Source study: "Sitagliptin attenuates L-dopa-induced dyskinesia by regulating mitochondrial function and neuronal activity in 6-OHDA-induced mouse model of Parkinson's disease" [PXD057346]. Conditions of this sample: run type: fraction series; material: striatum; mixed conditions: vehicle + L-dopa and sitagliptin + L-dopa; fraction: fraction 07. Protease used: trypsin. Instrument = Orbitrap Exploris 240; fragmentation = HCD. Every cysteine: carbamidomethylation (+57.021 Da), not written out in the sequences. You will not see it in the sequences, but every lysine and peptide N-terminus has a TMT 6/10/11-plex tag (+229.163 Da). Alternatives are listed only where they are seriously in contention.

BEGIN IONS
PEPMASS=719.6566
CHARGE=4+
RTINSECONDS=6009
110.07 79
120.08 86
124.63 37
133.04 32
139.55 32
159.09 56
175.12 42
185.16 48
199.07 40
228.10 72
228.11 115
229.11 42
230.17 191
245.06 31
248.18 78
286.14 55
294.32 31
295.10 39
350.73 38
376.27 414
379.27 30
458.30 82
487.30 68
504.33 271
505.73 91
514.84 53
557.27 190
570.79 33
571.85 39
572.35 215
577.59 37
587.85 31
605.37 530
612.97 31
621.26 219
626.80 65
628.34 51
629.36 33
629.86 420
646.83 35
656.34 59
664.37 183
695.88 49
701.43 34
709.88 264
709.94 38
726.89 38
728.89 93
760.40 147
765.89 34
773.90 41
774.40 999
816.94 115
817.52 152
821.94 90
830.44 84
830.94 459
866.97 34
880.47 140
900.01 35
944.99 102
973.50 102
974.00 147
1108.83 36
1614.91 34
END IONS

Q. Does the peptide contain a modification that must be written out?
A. No, none.

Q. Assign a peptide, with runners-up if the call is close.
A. KLGGTIDDCELVEGLVLTQK
Confidence in the match: 99%
Alternative assignments: none

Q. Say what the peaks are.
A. 376.27 is y1 | 504.33 is y2 | 605.37 is y3 | 817.52 is y5 | 379.27 is b3^2 | 458.30 is b5^2 | 514.84 is b6^2 | 572.35 is b7^2 | 629.86 is b8^2 | 709.88 is b9^2 | 774.40 is b10^2 | 830.94 is b11^2 | 880.47 is b12^2 | 944.99 is b13^2 | 973.50 is b14^2 | 487.30 is y2-NH3 | 701.43 is y4-NH3 | 350.73 is y4-H2O^2 | 765.89 is b10-NH3^2 | 821.94 is b11-H2O^2 | 229.11 is internal-ID | 286.14 is internal-VEG | 133.04 is imm C(cam) | 230.17 is whole tag | 974.00 is b14^2 isotope